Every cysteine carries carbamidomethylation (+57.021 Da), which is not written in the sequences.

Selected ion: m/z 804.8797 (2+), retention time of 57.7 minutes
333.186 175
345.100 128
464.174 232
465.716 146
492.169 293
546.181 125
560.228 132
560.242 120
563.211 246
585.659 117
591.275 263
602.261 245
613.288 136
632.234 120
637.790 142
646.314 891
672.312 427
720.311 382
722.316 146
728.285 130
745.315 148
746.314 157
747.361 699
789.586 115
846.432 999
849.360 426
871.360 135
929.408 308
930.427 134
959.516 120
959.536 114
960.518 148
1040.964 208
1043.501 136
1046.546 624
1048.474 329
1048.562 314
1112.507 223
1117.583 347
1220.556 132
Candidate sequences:
* DDNFASIVTGVEEGR 99%
Elemental formula: C67H105N19O27
Calculated monoisotopic mass: 1607.7427 Da
Share of listed intensity explained: 48%
Backbone bonds with an ion: 7 of 14
Measured neutral mass: 1607.745 Da
Peak identities:
mz,ion
846.432,y8
646.314,y6
747.361,y7
1046.546,y10
1117.583,y11
492.169,b4
563.211,b5
464.174,a4
745.315,b7-H2O
345.100,b3
546.181,b5-NH3
632.234,b6-H2O
959.516,y9

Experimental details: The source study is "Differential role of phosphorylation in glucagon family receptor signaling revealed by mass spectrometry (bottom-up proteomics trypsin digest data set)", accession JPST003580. Taxon: Homo sapiens. The study asks which C-terminal tail residues of glucagon-family class B1 GPCRs (GCGR, GIPR, GLP-1R) become phosphorylated after agonist stimulation. In this bottom-up dataset, HEK293-derived cells transiently expressing FLAG-tagged GCGR or GIPR were stimulated for 10 min with 1 µM native peptide agonist or DMSO vehicle. In a further GCGR experiment, cells were treated with a biotinylated agonist or antagonist and the receptor was enriched on streptavidin. Receptors were immunoprecipitated or enriched and digested with trypsin for phosphopeptide quantification. The sample: strain: FreeStyle 293-F; material: cells; treatment: glucagon (1-29); dose: 1 µM; time: 10 min. Peptides were produced with trypsin as the protease.